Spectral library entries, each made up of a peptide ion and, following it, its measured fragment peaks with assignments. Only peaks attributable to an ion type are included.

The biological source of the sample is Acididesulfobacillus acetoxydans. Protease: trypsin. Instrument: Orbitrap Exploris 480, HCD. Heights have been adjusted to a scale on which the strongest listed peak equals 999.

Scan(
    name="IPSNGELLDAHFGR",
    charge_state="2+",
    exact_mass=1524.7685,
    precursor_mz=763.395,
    mzs=[110.0718,175.1201,183.1501,185.0935,211.1453,232.1420,270.1818,299.1354,379.2112,485.2004,516.2716,587.3076,598.2859,614.8132,658.3276,694.3473,697.8499,698.3439,702.3361,706.8531,711.3752,754.3898,754.8839,815.4199,928.5055,939.4822,1057.5570,1114.5712,1228.6102,1315.6445,1412.7006],
    intensities=[38,63,119,71,107,63,37,44,84,87,112,317,113,77,96,52,78,202,233,999,61,101,182,237,278,65,102,169,133,357,55],
    ann=["imm H","y1","a2","PS internal","b2","y2","a3","PSN internal","y3","PSNGE internal","y4","y5","b6","y11^2+","y12^2+","b7-17","y13-18^2+","y13-17^2+","y6","y13^2+","b7","precursor-18^2+","precursor-17^2+","y7","y8","b9","y9","y10","y11","y12","y13"]
)
Est. probability: 0.99

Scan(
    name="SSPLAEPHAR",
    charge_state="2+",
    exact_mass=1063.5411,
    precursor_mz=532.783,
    mzs=[110.0726,147.0781,175.0735,175.1214,244.1348,254.1156,272.1277,282.1861,385.2133,445.7485,480.2701,591.3026,609.3102,680.3514,793.4378,890.4913],
    intensities=[91,112,117,118,62,89,113,98,65,942,621,62,324,999,487,280],
    ann=["imm H","a2","b2","y1","a3","b3-18","b3","PLA internal","b4","y8^2+","y4","y5-18","y5","y6","y7","y8"]
)
Est. probability: 0.99

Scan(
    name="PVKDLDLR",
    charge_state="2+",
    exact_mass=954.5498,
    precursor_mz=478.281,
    mzs=[169.1345,175.1193,197.1298,288.2048,380.2246,429.7565,472.2441,516.3160,631.3439,668.3647,759.4404,858.5107],
    intensities=[870,141,299,986,223,79,105,171,519,160,999,368],
    ann=["a2","y1","b2","y2","y6^2+","y7^2+","KDLD internal","y4","y5","b6","y6","y7"]
)
Est. probability: 0.90

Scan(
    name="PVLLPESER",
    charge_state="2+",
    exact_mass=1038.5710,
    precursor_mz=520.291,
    mzs=[102.0558,169.1345,175.1202,183.1508,185.1658,197.1295,199.1819,211.1456,213.1607,227.1776,309.1505,310.2141,374.1720,391.1939,395.3024,423.2965,600.2662,617.2924,730.3773,826.4429,843.4621,942.5304],
    intensities=[22,573,71,25,16,543,42,17,19,13,30,450,12,55,45,64,49,999,372,11,822,189],
    ann=["imm E","a2","y1","LP-28 internal","VL-28 internal","b2","LL-28 internal","LP internal","VL internal","LL internal","y5^2+","b3","y3-17","y3","a4","b4","y5-17","y5","y6","y7-17","y7","y8"]
)
Est. probability: 0.90

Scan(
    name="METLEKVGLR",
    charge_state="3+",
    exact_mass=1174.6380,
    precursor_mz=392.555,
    mzs=[102.0553,104.0534,175.1200,187.1452,203.1040,213.0884,215.1405,231.0991,233.0968,240.1355,243.1356,258.1465,261.0917,278.1859,286.6997,288.2059,326.1726,342.2160,344.1330,344.1858,345.2263,351.2203,362.1402,407.7623,444.2955,449.2833,458.2874,513.8032,522.8091,555.3624,572.3907,684.4073,701.4338,814.5182],
    intensities=[94,999,203,447,87,108,176,78,328,158,54,32,135,35,82,46,78,109,33,58,628,72,47,184,634,63,490,485,313,26,576,42,757,171],
    ann=["imm E","imm M","y1","TL-28 internal","ET-28 internal","ET-18 internal","TL internal","ET internal","a2","EK-18 internal","LE internal","EK internal","b2","y5-17^2+","y5^2+","y2","ETL-18 internal","y6-18^2+","b3-18","ETL internal","y3","y6^2+","b3","y7^2+","y4","y8-18^2+","y8^2+","y9-18^2+","y9^2+","y5-17","y5","y6-17","y6","y7"]
)
Est. probability: 0.99